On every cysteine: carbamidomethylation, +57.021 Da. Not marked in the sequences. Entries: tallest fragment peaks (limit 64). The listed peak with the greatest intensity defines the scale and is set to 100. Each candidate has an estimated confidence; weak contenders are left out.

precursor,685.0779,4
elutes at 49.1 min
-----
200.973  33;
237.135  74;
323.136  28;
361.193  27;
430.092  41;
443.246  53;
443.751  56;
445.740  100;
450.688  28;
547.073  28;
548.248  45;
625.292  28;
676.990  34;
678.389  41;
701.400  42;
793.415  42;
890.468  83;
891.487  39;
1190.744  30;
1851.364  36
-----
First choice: VHSPSGAVEECHVSELEPDK(ac)YAVR (60%)
Annotated peaks:
b2+ 237.135
y7++ 445.740
y15+++ 625.292
y5+ 678.389
y6+ 793.415
y7+ 890.468

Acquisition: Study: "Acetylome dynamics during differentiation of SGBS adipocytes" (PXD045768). The sample was sourced from Homo sapiens. Experimental condition: strain: SGBS; material: differentiating adipocytes (cells); treatment: adipogenic differentiation; extract: acetyl-lysine immunoaffinity enriched peptides. Digestion was done with trypsin. Spectra from Q Exactive HF.